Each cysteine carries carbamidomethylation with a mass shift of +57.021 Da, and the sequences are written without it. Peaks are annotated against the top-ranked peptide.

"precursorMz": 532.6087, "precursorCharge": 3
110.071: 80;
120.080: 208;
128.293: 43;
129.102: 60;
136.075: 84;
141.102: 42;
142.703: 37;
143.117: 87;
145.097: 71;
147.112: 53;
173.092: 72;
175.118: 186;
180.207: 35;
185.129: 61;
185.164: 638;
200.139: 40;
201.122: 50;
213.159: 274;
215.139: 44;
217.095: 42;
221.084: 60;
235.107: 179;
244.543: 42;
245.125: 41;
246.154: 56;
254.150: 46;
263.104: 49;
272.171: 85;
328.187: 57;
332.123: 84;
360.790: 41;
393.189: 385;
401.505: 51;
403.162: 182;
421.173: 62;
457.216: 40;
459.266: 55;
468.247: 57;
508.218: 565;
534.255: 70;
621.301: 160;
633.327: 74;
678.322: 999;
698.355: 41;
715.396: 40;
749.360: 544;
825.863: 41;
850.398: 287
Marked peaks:
  120.080 imm F
  145.097 TA-CO internal
  173.092 TA internal
  175.118 y1+
  185.129 AL internal
  185.164 a2+
  213.159 b2+
  215.139 LT internal
  217.095 FS-H2O internal
  235.107 FS internal
  245.125 y2-NH3+
  263.104 DF internal
  328.187 b3+
  393.189 y3+
  421.173 DFSA internal
  508.218 y4+
  621.301 y5+
  633.327 b6+
  678.322 y6+
  749.360 y7+
  850.398 y8+
Match: LVDFSALTAGLDMSR
Confidence in the match: 99%
Other candidates: none close
Mass error: +1.1 ppm | Explained intensity: 76% | Cleavages seen: 10 of 14 | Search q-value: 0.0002 | From protein: Nicotinate phosphoribosyltransferase (pncB, Q8XDE8) | Residues: 154-168 | Measured neutral mass: 1594.804 Da

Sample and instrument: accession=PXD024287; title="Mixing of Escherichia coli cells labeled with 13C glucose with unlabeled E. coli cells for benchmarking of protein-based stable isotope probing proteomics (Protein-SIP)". Taxon: Escherichia coli. Benchmark for protein-based stable isotope probing (Protein-SIP) algorithms. Escherichia coli was grown to near-complete labeling on M9 glucose in which 1% or 10% of the glucose was single-carbon (13C2) or fully labeled (13C1-6) 13C glucose, in triplicate cultures. Labeled cells were then mixed with unlabeled cells at fixed ratios (50% to 99% unlabeled) to test quantification of partial labeling. Sample details: strain: K-12; material: cell pellet; medium: M9 minimal medium with glucose. Cleaved with trypsin. The mass spectrometer used was Q Exactive Plus, with HCD as the fragmentation method.